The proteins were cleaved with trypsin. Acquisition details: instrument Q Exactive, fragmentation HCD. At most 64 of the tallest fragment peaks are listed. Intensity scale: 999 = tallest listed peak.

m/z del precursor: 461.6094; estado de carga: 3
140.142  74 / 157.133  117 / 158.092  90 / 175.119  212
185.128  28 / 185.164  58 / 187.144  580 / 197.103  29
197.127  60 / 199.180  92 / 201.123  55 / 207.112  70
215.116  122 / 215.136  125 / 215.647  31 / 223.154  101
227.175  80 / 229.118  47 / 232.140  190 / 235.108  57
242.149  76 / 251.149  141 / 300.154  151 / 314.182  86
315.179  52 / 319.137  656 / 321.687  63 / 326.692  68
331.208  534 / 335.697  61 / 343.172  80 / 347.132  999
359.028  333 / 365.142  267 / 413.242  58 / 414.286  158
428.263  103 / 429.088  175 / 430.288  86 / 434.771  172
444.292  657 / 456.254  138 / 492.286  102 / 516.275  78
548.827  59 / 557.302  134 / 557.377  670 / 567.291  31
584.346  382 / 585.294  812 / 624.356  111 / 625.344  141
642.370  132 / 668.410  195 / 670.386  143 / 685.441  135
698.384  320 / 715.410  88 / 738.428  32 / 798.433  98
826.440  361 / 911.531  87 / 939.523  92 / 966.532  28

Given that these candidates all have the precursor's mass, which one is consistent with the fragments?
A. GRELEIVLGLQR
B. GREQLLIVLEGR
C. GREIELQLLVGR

GREIELQLLVGR (C).

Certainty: 99%
Explained peaks: 158.09 y1-NH3; 175.12 y1; 197.10 b2-NH3; 199.18 int(LL-CO); 215.12 y2-NH3; 227.18 int(LL); 232.14 y2; 242.15 int(LQ); 314.18 y3-NH3; 315.18 a3; 331.21 y3; 343.17 b3; 428.26 a4; 444.29 y4; 456.25 b4; 557.30 a5; 557.38 y5; 567.29 b5-H2O; 585.29 b5; 668.41 y6-NH3; 670.39 a6; 698.38 b6; 826.44 b7; 911.53 a8; 939.52 b8